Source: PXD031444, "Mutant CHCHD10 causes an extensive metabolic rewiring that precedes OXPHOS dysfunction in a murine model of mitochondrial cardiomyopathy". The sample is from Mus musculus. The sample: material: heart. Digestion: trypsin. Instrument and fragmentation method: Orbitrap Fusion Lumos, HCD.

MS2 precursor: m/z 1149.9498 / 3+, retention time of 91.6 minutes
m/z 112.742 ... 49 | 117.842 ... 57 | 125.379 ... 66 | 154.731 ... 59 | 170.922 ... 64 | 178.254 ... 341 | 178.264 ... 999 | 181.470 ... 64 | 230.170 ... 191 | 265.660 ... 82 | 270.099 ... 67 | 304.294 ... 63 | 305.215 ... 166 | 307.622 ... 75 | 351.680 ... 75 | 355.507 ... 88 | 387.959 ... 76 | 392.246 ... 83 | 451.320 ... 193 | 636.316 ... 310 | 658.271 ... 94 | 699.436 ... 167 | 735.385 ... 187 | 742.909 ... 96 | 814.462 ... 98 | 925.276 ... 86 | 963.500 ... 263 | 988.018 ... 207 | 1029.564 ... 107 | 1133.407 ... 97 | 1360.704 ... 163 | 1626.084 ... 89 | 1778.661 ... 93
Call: [+304.2071]-SEDVLDYGPFK[+304.2071]DIPAYSQDTFK[+304.2071]
Reliability: 90%
Mass error: +6.0 ppm; Bonds covered: 9 of 21; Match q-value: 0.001; Protein's organism: Mus musculus; Measured neutral mass: 3446.828 Da
Ions assigned:
- cleaved tag, 305.215
- b1, 392.246
- y1, 451.320
- b3, 636.316
- y3, 699.436
- b4, 735.385
- y4, 814.462
- b6, 963.500
- b12^2, 988.018
- y9, 1360.704